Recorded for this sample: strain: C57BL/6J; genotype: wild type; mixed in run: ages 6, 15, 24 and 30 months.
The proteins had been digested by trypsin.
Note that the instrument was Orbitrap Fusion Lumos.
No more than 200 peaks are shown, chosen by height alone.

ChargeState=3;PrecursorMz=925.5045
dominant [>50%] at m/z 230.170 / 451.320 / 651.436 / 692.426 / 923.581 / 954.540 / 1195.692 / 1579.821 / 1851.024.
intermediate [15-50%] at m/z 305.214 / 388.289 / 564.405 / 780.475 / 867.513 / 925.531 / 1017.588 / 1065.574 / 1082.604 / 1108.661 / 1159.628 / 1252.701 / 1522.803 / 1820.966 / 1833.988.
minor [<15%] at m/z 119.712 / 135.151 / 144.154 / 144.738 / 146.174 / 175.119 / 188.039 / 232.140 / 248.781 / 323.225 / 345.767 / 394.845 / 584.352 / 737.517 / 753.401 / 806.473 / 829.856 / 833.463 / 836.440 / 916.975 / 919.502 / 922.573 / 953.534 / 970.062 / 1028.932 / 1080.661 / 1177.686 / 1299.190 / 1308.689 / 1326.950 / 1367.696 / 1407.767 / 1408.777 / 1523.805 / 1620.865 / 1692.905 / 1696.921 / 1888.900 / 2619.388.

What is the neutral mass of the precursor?
2773.492 Da = 3 × (m/z − 1.00728).

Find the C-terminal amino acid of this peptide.
Lysine, i.e. K.

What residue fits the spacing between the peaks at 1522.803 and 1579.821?
A residue mass of 57.021, that of glycine (G), matches the observed gap of 57.018.

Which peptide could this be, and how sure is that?
1) (tmtpro)-K(tmtpro)ADGQSPDDGLQSSESLK(tmtpro) (0.99)

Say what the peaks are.
451.320  y1
564.405  y2
651.436  y3
780.475  y4
867.513  y5
954.540  y6
1082.604  y7
1252.701  y9
737.517  b1
923.581  b3
1108.661  b5
1195.692  b6
1407.767  b8
1522.803  b9
1579.821  b10
1692.905  b11
1820.966  b12
1065.574  y7-NH3
1177.686  b6-H2O
1080.661  a5
919.502  parent-H2O^3+
305.214  whole tag
135.151  tag reporter
1408.777  b8 isotope
1523.805  b9 isotope

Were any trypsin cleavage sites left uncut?
missed=1; after K1.